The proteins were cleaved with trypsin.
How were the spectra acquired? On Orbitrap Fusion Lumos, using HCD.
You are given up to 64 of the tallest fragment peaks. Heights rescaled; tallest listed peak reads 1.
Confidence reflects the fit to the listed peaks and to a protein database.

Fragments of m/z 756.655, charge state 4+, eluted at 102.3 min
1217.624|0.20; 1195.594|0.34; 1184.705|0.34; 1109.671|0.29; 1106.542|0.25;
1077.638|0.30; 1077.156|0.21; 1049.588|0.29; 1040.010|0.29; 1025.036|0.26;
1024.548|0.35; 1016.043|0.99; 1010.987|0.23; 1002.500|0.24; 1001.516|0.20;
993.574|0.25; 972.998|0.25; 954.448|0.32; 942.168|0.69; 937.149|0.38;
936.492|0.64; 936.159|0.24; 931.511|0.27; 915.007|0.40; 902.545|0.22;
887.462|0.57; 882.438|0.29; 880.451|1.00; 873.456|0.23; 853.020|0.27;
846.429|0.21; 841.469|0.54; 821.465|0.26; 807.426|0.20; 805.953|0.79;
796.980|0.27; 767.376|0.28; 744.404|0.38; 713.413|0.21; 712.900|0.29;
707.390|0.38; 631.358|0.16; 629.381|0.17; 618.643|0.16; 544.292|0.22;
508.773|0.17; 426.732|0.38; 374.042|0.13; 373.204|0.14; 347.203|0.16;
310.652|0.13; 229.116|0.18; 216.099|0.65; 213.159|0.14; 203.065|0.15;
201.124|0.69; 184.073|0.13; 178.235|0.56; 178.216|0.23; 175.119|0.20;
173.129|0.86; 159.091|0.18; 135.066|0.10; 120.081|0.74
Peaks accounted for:
1109.67 → y10
712.90 → y13++ +SDL
805.95 → y14++ +W
841.47 → y15++ +A
915.01 → y16++ +F
1016.04 → y18++ +SD
201.12 → b2 +SL
767.38 → b7
880.45 → b8 +L
1195.59 → b11 +ISD
173.13 → a2
120.08 → immonium F
159.09 → immonium W
Best hit: SLDLSHNLISDFAWSDLHSLSALQLLK - 90%
Elemental formula: C137H215N35O42 | Share of listed intensity explained: 35% | Cleavages seen: 9 of 26 | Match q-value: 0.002